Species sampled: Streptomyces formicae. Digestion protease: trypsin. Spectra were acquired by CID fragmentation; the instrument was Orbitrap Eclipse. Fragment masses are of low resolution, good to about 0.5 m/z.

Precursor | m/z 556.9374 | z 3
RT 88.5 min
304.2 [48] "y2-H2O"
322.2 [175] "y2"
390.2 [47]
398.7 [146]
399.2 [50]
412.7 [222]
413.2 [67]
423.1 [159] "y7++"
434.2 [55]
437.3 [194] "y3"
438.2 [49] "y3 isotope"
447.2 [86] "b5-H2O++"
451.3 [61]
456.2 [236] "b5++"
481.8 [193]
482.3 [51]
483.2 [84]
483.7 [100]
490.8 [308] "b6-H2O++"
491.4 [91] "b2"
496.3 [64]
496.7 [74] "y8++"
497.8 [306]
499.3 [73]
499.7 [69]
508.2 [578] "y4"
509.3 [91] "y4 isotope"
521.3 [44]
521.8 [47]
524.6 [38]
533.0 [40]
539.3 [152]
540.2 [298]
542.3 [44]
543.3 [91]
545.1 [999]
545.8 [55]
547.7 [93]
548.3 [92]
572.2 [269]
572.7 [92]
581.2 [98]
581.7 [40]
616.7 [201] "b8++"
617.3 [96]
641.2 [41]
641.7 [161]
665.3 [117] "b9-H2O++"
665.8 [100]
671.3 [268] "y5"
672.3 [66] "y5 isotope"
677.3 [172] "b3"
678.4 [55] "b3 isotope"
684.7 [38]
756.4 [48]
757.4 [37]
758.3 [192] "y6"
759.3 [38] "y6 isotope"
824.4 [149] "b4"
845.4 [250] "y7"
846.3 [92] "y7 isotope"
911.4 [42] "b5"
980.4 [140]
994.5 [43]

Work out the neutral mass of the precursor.
1667.790 Da, where the mass equals 3 times (m/z − 1.00728).

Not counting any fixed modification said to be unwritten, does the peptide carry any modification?
Yes; a TMTpro tag on the N-terminus.

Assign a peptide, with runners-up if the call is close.
(+304.21)-ADWFSSYADFR
Estimated confidence: firm